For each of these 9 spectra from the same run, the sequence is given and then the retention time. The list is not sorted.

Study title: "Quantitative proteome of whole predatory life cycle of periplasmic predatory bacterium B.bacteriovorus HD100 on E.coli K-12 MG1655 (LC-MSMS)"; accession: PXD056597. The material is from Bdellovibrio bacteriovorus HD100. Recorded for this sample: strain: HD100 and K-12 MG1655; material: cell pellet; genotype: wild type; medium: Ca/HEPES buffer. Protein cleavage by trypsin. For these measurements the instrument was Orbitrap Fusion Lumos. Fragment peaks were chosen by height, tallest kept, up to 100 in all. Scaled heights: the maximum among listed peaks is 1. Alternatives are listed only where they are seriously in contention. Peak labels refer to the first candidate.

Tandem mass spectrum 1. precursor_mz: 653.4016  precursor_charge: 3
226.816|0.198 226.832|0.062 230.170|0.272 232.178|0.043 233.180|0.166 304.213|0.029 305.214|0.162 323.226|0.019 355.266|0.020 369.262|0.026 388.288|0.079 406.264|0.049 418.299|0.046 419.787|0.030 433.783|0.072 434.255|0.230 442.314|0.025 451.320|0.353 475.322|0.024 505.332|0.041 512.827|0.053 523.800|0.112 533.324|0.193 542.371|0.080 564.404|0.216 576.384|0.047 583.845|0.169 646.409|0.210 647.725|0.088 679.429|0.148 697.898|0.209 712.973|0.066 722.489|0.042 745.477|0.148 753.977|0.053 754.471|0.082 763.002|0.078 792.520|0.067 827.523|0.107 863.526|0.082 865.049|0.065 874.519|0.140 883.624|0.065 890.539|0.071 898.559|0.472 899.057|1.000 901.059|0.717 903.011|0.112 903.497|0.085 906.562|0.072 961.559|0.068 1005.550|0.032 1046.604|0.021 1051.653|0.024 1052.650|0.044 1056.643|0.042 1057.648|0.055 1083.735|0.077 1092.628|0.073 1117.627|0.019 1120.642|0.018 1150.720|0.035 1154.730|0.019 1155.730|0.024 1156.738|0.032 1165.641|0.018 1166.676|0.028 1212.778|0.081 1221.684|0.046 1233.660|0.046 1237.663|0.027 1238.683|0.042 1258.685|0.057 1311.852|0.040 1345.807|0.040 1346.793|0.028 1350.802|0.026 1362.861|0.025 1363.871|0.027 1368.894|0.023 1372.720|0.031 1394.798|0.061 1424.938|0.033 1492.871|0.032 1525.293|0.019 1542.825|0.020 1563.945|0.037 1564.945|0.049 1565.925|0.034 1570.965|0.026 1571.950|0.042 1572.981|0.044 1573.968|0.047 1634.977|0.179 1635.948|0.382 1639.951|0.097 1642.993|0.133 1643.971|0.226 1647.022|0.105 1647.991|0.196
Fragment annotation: 451.320 is y1 +K[TMTpro]; 564.404 is y2 +L; 679.429 is y3 +D; 792.520 is y4 +I; 906.562 is y5 +N; 1092.628 is y6 +W; 1221.684 is y7 +E; 369.262 is b1(2+) +[TMTpro]-K[TMTpro]; 433.783 is b2(2+) +E; 1052.650 is b3 +W; 1166.676 is b4 +N; 583.845 is b4(2+); 1394.798 is b6 +ID; 697.898 is b6(2+); 647.725 is precursor-NH3(3+); 305.214 is whole tag
Top candidate: [TMTpro]-K[TMTpro]EWNIDLK[TMTpro], probability 0.99
Probably co-isolated: [TMTpro]-EVLVESLK[TMTpro]K[TMTpro]/3 at m/z 653.09, with 533.324 is b2; 646.409 is b3; 745.477 is b4; 874.519 is b5; 883.624 is y2; 961.559 is b6; 1083.735 is y4; 1212.778 is y5; 1311.852 is y6; 1424.938 is y7
RT (min): 69.1

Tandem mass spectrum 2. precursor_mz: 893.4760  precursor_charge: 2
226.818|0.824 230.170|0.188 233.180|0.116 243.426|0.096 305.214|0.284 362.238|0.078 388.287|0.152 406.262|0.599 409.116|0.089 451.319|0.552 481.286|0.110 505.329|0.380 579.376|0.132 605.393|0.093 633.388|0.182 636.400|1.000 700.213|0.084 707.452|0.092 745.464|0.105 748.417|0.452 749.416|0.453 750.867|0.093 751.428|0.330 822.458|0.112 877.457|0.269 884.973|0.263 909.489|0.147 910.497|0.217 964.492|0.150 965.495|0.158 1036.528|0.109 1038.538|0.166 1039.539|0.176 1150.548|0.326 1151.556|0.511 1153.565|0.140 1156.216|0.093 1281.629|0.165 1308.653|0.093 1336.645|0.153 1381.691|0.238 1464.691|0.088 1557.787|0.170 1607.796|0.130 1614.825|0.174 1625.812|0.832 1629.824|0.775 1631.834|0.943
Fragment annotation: 451.319 is y1 +K[TMTpro]; 579.376 is y2 +Q; 636.400 is y3 +G; 751.428 is y4 +D; 822.458 is y5 +A; 909.489 is y6 +S; 1038.538 is y7 +E; 1153.565 is y8 +D; 1281.629 is y9 +Q; 406.262 is b1 +[TMTpro]-T; 505.329 is b2 +V; 633.388 is b3 +Q; 748.417 is b4 +D; 877.457 is b5 +E; 964.492 is b6 +S; 1150.548 is b8 +AD; 605.393 is a3; 884.973 is precursor-NH3(2+); 305.214 is whole tag; 965.495 is b6 iso1; 1039.539 is y7 iso1
Top candidate: [TMTpro]-TVQDESADGQK[TMTpro], probability 0.99
RT (min): 36.9

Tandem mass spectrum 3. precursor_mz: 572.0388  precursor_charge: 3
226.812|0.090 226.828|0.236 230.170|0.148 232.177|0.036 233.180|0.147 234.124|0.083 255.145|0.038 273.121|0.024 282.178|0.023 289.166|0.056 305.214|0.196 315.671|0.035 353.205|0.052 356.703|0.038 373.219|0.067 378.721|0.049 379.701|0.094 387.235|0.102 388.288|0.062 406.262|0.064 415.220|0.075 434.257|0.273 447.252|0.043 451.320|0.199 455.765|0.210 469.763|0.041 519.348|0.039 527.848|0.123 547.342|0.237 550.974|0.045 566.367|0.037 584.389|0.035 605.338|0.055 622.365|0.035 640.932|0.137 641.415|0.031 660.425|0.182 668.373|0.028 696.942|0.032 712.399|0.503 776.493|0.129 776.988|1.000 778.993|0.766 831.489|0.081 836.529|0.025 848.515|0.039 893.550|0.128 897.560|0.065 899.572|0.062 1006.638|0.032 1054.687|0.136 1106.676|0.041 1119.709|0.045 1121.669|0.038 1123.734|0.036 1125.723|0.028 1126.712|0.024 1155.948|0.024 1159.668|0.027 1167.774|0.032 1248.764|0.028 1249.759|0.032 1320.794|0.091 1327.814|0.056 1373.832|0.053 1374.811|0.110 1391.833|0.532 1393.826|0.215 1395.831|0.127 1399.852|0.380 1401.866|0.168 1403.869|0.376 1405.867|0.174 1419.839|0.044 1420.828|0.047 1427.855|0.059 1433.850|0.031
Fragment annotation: 451.320 is y1 +K[TMTpro]; 1054.687 is y4 +GNK[TMTpro]; 527.848 is y4(2+); 1167.774 is y5 +I; 584.389 is y5(2+); 640.932 is y6(2+) +L; 434.257 is b1 +[TMTpro]-E; 547.342 is b2 +L; 660.425 is b3 +I; 831.489 is b5 +GN; 406.262 is a1; 519.348 is a2; 566.367 is precursor-NH3(3+); 305.214 is whole tag
Top candidate: [TMTpro]-ELIGNK[TMTpro]K[TMTpro], probability 0.98
RT (min): 51.8

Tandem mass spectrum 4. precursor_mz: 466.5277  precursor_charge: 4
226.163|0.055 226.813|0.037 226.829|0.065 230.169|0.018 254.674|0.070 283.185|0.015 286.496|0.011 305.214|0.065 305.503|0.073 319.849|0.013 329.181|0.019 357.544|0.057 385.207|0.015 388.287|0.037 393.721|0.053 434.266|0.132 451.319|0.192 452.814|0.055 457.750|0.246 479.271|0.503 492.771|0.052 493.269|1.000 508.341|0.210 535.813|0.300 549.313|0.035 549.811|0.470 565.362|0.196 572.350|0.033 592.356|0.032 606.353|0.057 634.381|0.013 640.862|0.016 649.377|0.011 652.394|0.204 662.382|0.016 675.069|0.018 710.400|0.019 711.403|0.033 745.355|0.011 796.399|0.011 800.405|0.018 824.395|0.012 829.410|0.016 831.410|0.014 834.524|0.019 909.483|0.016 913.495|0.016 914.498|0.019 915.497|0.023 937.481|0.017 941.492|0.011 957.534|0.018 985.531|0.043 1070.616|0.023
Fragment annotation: 451.319 is y1 +K[TMTpro]; 226.163 is y1(2+); 508.341 is y2 +G; 254.674 is y2(2+); 565.362 is y3 +G; 283.185 is y3(2+); 652.394 is y4 +S; 592.356 is b2 +[TMTpro]-RM; 649.377 is b3 +G; 393.721 is b4(2+) +H; 286.496 is b5(3+) +A; 914.498 is b6 +G; 457.750 is b6(2+); 305.503 is b6(3+); 985.531 is b7 +A; 493.269 is b7(2+); 329.181 is b7(3+); 549.811 is b8(2+) +I; 606.353 is b9(2+) +I; 634.381 is y4-H2O; 385.207 is b4-NH3(2+); 640.862 is b10-H2O(2+); 957.534 is a7; 305.214 is whole tag
Top candidate: [TMTpro]-RMGHAGAIISGGK[TMTpro], probability 0.99
RT (min): 43.0

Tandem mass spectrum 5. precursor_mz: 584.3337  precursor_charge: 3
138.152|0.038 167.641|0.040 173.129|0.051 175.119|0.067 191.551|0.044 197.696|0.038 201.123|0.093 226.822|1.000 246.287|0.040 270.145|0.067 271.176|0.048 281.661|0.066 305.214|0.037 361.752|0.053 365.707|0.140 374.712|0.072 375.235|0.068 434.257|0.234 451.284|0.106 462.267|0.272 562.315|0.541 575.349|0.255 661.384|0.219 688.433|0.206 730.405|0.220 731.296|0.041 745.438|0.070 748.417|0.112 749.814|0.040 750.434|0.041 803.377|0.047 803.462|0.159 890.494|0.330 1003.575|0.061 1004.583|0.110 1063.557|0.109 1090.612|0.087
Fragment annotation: 175.119 is y1 +R; 375.235 is y3 +SL; 462.267 is y4 +S; 575.349 is y5 +L; 688.433 is y6 +L; 803.462 is y7 +D; 890.494 is y8 +S; 1003.575 is y9 +L; 1090.612 is y10 +S; 434.257 is b1 +[TMTpro]-E; 562.315 is b2 +Q; 661.384 is b3 +V; 748.417 is b4 +S; 1063.557 is b7 +LSD; 271.176 is y2-NH3; 730.405 is b4-H2O; 173.129 is int SL-CO; 201.123 is int SL; 305.214 is whole tag
Top candidate: [TMTpro]-EQVSLSDLLSSLR, probability 0.99
RT (min): 89.3

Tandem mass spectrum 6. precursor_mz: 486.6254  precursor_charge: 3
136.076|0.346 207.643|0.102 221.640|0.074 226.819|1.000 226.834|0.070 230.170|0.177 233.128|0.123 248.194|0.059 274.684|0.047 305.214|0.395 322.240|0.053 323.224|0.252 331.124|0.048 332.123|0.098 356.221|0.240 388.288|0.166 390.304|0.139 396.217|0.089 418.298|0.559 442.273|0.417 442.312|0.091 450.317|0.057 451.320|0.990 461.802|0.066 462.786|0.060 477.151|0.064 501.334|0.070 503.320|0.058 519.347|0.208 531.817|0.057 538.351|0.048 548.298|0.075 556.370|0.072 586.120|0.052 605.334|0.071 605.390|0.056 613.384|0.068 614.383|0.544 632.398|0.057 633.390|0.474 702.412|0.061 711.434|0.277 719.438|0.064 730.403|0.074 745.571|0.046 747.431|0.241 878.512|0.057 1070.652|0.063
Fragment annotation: 451.320 is y1 +K[TMTpro]; 614.383 is y2 +Y; 711.434 is y3 +P; 356.221 is y3(2+); 418.298 is b1 +[TMTpro]-L; 519.347 is b2 +T; 633.390 is b3 +N; 747.431 is b4 +N; 501.334 is b2-H2O; 730.403 is b4-NH3; 390.304 is a1; 605.390 is a3; 719.438 is a4; 136.076 is Imm-Y; 305.214 is whole tag
Top candidate: [TMTpro]-LTNNPYK[TMTpro], probability 0.98
RT (min): 51.9

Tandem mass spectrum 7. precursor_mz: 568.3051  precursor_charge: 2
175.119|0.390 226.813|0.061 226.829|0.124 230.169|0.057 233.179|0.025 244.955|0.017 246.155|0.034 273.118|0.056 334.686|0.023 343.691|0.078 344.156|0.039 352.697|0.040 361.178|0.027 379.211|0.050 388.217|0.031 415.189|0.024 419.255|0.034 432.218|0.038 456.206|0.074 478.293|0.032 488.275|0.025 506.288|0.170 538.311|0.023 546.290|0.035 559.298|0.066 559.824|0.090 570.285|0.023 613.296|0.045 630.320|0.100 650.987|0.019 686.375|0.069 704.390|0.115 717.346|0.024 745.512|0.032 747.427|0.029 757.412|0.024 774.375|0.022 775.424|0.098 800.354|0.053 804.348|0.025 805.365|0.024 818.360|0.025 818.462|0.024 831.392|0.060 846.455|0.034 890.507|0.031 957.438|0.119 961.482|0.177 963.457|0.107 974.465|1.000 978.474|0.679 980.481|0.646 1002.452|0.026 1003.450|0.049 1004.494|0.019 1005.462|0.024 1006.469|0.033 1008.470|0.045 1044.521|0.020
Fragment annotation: 175.119 is y1 +R; 361.178 is y3 +AD; 432.218 is y4 +A; 630.320 is y6 +PT; 717.346 is y7 +S; 774.375 is y8 +G; 419.255 is b2 +[TMTpro]-GG; 506.288 is b3 +S; 704.390 is b5 +PT; 775.424 is b6 +A; 846.455 is b7 +A; 961.482 is b8 +D; 273.118 is y2-NH3; 344.156 is y3-NH3; 415.189 is y4-NH3; 613.296 is y6-NH3; 488.275 is b3-H2O; 686.375 is b5-H2O; 757.412 is b6-H2O; 478.293 is a3; 747.427 is a6; 818.462 is a7; 559.298 is precursor-H2O(2+); 456.206 is int PTAAD
Top candidate: [TMTpro]-GGSPTAADR, probability 0.99
RT (min): 23.1

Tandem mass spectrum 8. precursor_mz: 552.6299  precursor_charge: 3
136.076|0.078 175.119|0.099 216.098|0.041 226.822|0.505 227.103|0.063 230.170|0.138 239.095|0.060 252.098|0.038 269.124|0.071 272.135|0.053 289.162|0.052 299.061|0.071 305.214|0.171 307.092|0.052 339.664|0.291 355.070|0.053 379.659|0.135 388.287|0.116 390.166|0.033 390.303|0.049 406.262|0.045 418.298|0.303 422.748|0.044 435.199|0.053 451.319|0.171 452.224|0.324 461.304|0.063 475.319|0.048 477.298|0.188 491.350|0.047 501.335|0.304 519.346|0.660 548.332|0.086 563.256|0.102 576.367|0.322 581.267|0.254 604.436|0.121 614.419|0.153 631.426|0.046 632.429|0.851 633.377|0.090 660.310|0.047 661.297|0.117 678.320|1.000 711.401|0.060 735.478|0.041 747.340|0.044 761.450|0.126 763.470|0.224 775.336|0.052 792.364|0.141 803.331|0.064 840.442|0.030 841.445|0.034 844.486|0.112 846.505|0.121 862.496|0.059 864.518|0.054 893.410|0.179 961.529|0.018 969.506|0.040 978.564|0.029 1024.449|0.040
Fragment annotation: 175.119 is y1 +R; 289.162 is y2 +N; 452.224 is y3 +Y; 581.267 is y4 +E; 678.320 is y5 +P; 339.664 is y5(2+); 792.364 is y6 +N; 893.410 is y7 +T; 1024.449 is y8 +M; 418.298 is b1 +[TMTpro]-L; 519.346 is b2 +T; 632.429 is b3 +L; 763.470 is b4 +M; 864.518 is b5 +T; 978.564 is b6 +N; 272.135 is y2-NH3; 435.199 is y3-NH3; 563.256 is y4-H2O; 660.310 is y5-H2O; 661.297 is y5-NH3; 775.336 is y6-NH3; 501.335 is b2-H2O; 614.419 is b3-H2O; 846.505 is b5-H2O; 961.529 is b6-NH3; 390.303 is a1; 491.350 is a2; 604.436 is a3; 735.478 is a4; 216.098 is int TN; 227.103 is int PE; 390.166 is int PEY; 136.076 is Imm-Y; 305.214 is whole tag
Top candidate: [TMTpro]-LTLMTNPEYNR, probability 0.99
RT (min): 67.5

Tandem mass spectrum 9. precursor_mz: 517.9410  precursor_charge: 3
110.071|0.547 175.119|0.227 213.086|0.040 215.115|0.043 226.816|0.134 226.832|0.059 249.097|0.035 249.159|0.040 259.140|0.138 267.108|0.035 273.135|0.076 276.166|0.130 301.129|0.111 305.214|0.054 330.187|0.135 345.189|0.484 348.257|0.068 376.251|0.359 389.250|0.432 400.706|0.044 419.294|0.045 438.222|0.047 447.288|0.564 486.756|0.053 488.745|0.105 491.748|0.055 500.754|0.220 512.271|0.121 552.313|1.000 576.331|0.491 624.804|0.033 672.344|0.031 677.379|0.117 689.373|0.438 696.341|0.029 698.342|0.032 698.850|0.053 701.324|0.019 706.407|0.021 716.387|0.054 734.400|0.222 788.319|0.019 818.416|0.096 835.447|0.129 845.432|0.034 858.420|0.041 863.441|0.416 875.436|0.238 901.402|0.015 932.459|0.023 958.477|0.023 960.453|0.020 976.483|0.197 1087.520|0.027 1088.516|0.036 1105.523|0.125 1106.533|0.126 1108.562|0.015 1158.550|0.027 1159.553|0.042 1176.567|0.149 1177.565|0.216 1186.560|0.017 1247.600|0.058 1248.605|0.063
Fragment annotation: 175.119 is y1 +R; 276.166 is y2 +T; 389.250 is y3 +I; 552.313 is y4 +Y; 689.373 is y5 +H; 345.189 is y5(2+); 818.416 is y6 +E; 875.436 is y7 +G; 438.222 is y7(2+); 976.483 is y8 +T; 488.745 is y8(2+); 1105.523 is y9 +E; 1176.567 is y10 +A; 376.251 is b1 +[TMTpro]-A; 447.288 is b2 +A; 576.331 is b3 +E; 677.379 is b4 +T; 734.400 is b5 +G; 863.441 is b6 +E; 500.754 is b7(2+) +H; 259.140 is y2-NH3; 672.344 is y5-NH3; 400.706 is y6-H2O(2+); 958.477 is y8-H2O; 1087.520 is y9-H2O; 1158.550 is y10-H2O; 716.387 is b5-H2O; 845.432 is b6-H2O; 491.748 is b7-H2O(2+); 348.257 is a1; 419.294 is a2; 706.407 is a5; 835.447 is a6; 249.097 is int EH-H2O; 267.108 is int EH; 273.135 is int HY-CO; 301.129 is int HY; 110.071 is Imm-H; 305.214 is whole tag; 1088.516 is y9-H2O iso1; 1106.533 is y9 iso1; 1177.565 is y10 iso1
Top candidate: [TMTpro]-AAETGEHYITR, probability 0.99
RT (min): 38.0